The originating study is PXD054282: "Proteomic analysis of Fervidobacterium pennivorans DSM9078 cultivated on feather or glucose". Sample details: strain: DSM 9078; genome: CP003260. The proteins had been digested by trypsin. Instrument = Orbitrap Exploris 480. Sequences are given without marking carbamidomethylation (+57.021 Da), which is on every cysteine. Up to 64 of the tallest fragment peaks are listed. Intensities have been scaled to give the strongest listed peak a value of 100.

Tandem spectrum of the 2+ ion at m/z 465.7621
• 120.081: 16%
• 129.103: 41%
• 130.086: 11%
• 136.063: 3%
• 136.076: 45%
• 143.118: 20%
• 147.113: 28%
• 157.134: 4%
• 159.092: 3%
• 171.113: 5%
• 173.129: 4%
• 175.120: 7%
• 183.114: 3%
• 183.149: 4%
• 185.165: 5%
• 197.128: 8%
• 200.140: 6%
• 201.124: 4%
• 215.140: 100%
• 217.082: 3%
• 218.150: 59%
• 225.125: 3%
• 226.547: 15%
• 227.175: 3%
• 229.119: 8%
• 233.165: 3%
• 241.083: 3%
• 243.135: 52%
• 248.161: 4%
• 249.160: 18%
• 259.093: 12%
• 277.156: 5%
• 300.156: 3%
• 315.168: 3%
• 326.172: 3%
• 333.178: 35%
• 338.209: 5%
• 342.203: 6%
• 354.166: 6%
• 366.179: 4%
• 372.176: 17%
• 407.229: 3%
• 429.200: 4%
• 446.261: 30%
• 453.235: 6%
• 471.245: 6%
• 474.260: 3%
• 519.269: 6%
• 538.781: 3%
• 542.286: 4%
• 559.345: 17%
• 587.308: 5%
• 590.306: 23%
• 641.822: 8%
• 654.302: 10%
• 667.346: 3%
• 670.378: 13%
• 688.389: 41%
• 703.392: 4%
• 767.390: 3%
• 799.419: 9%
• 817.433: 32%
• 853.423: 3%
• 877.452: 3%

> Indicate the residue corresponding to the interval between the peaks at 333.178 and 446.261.
The interval measures 113.083 and matches leucine or isoleucine (L/I), residue mass 113.084.

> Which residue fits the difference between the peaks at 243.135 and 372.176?
The distance between the peaks is 129.041, which fits the residue mass of glutamate (E), 129.043.

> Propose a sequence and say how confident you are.
LEEILDAK, probability 99%

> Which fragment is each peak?
129.10 [y1-H2O] | 130.09 [y1-NH3] | 147.11 [y1] | 200.14 [y2-H2O] | 201.12 [y2-NH3] | 215.14 [a2] | 218.15 [y2] | 225.13 [b2-H2O] | 227.18 [internal IL] | 229.12 [internal LD] | 241.08 [internal EE-H2O] | 243.14 [b2] | 259.09 [internal EE] | 300.16 [internal LDA] | 315.17 [y3-H2O] | 333.18 [y3] | 342.20 [internal ILD] | 354.17 [b3-H2O] | 372.18 [b3] | 446.26 [y4] | 471.25 [internal EILD] | 559.35 [y5] | 670.38 [y6-H2O] | 688.39 [y6] | 799.42 [y7-H2O] | 817.43 [y7]

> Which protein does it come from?
Protein-export membrane protein SecF (secF, H9UE73), residues 115 to 122.

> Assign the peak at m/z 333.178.
The signal at m/z 333.178 corresponds to y3, namely the last 3 residues (DAK), charge 1+.

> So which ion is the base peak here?
m/z 215.140 is labelled a2, which refers to the first 2 residues (LE), charge 1+, minus CO.

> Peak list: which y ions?
y1, y2, y3, y4, y5, y6 and y7.